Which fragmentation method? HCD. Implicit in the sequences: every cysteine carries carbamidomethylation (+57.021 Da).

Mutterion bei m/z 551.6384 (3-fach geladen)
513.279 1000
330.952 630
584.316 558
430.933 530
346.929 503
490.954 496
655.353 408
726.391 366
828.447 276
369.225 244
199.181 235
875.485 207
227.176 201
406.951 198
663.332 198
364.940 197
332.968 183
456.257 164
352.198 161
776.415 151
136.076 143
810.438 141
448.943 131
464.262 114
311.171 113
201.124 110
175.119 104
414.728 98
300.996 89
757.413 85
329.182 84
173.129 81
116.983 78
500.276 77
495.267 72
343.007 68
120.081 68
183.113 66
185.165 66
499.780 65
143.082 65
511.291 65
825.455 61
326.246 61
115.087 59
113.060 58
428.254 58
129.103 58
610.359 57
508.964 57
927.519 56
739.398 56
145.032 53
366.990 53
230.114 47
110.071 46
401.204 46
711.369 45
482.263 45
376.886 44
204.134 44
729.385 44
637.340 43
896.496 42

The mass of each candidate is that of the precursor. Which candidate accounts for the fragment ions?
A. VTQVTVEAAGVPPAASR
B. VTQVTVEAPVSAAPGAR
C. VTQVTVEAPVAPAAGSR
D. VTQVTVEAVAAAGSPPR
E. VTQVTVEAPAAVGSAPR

D, sequence VTQVTVEAVAAAGSPPR. b and y ions with a match: 9 for A, 9 for B, 9 for C, 15 for D and 9 for E.

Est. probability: 0.99
Assigned peaks: 115.087 (int AA-CO); 143.082 (int AA); 173.129 (a2); 175.119 (y1); 183.113 (b2-H2O); 201.124 (b2); 230.114 (int TQ); 311.171 (b3-H2O); 329.182 (b3); 352.198 (y3-NH3); 369.225 (y3); 401.204 (int TVEA); 428.254 (b4); 456.257 (y4); 495.267 (y5-H2O); 511.291 (b5-H2O); 513.279 (y5); 584.316 (y6); 610.359 (b6-H2O); 637.340 (y7-H2O); 655.353 (y7); 726.391 (y8); 739.398 (b7-H2O); 757.413 (b7); 810.438 (b8-H2O); 825.455 (y9); 828.447 (b8); 896.496 (y10); 927.519 (b9)